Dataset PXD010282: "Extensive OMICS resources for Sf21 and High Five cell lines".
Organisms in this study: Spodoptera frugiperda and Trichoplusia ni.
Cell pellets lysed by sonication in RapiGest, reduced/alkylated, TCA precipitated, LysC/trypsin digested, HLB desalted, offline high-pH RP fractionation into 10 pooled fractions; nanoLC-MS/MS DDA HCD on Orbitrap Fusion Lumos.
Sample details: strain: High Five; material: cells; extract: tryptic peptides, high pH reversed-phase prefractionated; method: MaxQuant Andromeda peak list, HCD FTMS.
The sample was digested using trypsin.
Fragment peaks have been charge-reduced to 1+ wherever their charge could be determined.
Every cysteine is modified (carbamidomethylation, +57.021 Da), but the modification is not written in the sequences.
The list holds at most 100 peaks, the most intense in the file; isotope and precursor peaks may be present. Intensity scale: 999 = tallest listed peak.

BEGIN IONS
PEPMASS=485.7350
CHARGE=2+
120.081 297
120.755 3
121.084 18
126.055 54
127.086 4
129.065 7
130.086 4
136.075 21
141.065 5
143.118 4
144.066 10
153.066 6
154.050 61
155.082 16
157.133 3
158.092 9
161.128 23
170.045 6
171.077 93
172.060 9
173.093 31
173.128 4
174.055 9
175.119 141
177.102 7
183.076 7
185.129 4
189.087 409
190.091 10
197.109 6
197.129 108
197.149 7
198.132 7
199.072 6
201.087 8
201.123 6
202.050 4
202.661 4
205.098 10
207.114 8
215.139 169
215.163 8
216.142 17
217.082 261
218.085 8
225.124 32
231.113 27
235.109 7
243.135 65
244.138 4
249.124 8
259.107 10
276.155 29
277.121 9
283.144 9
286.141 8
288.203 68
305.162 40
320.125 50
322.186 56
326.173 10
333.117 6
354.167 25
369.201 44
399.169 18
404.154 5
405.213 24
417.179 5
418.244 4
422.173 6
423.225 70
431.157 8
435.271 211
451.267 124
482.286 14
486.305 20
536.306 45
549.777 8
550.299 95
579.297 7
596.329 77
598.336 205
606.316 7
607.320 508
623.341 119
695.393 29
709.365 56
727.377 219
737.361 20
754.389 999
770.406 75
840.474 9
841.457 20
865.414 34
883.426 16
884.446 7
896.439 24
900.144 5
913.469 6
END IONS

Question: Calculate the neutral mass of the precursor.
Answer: Multiplying (m/z − 1.00728) by 2 gives a neutral mass of 969.455 Da.

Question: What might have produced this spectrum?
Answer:
1) SEFGDIFR [very strong]

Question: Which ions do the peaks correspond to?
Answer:
mz,ion
754.389,y6
607.320,y5
189.087,a2
120.081,imm F
217.082,b2
435.271,y3
175.119,y1
550.299,y4
322.186,y2
320.125,internal FGD
305.162,y2-NH3
865.414,y7-H2O
737.361,y6-NH3
121.084,imm F 13C
883.426,y7
205.098,internal FG
190.091,a2 13C
259.107,internal EF-H2O
277.121,internal EF
158.092,y1-NH3
218.085,b2 13C
249.124,internal EF-CO
286.141,internal GDI
177.102,internal FG-CO
199.072,b2-H2O
418.244,y3-NH3

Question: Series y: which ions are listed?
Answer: y1, y2, y3, y4, y5, y6 and y7.